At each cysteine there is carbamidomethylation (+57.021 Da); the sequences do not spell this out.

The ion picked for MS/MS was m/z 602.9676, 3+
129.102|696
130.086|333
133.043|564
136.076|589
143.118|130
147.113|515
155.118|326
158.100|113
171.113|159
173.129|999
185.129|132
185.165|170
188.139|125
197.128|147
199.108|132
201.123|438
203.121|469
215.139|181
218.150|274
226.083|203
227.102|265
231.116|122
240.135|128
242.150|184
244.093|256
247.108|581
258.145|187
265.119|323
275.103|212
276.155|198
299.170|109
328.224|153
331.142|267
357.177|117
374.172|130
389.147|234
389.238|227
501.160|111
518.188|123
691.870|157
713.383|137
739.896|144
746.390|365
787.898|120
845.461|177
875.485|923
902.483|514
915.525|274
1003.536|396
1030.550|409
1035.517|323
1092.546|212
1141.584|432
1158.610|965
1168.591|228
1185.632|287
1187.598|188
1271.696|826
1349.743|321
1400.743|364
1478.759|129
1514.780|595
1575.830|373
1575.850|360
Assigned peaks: y1 (147.113), y2 (218.150), y8 (915.525), y9 (1030.550), y10 (1158.610), y11 (1271.696), y12 (1400.743), y13 (1514.780), y1-H2O (129.102), y1-NH3 (130.086), y2-NH3 (201.123), y10-NH3 (1141.584), y12-H2O 2+ (691.870), b2-H2O (275.103), b3-H2O (389.147), b4-H2O (518.188), a2 (265.119), internal NEI (357.177), immonium Y (136.076)
Potential peptides:
1. EYNEIQDALREEVAK: 0.99
Elemental formula: C77H123N21O29
Calculated monoisotopic mass: 1805.8796 Da
Explained intensity: 40%
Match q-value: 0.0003
Protein: Xaa-Pro aminopeptidase 1 (NEMVEDRAFT_v1g173120, A7SQ75)
Protein positions: 267-281
Species: Nematostella vectensis

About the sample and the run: The sample originates from Nematostella vectensis. Proteins were cut into peptides with trypsin. For these measurements the instrument was Q Exactive. Fragments with a clear isotope pattern were recalculated as singly charged ions.